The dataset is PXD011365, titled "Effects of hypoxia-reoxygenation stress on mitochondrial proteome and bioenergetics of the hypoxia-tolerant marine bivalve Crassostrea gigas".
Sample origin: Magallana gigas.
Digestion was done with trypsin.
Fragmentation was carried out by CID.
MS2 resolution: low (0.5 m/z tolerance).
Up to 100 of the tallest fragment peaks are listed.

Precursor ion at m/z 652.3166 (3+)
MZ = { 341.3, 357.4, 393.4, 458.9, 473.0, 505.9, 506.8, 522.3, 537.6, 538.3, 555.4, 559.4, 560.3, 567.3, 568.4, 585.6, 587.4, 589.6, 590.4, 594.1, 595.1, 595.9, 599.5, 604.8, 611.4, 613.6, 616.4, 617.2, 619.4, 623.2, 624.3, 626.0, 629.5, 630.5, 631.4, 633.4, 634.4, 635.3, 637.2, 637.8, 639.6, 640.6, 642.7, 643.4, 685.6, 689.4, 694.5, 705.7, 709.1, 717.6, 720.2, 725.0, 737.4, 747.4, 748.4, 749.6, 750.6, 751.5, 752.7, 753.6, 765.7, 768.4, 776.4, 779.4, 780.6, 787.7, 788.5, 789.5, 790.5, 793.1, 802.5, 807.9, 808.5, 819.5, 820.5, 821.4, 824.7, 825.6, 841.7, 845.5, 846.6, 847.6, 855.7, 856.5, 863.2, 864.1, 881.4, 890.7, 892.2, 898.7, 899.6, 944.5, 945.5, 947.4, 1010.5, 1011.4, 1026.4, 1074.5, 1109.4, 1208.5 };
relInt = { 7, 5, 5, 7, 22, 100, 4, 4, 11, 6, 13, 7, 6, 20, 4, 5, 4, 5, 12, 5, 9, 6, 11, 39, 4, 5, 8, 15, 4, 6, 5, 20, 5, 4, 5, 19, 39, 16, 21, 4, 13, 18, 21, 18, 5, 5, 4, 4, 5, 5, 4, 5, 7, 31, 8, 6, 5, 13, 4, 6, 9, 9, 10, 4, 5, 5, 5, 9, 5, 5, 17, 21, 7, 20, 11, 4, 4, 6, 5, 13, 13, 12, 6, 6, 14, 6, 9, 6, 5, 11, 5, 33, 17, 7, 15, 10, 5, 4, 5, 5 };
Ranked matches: {"LMC[Carbamidomethyl]SYLINNVLENDTR": 0.90}
Elemental formula: C82H135N23O28S2 | Precursor mass error: -0.4 ppm | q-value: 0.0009 | Stretches of unproven order: L1-L6, E12-R16
Peak identities: {"b10++": 604.8, "y5": 634.4, "y6": 747.4, "y5 isotope": 635.3, "y7": 846.6, "b9++": 555.4, "y9++": 537.6, "b7": 881.4, "b6": 768.4, "y6 isotope": 748.4, "b10": 1208.5, "y9": 1074.5}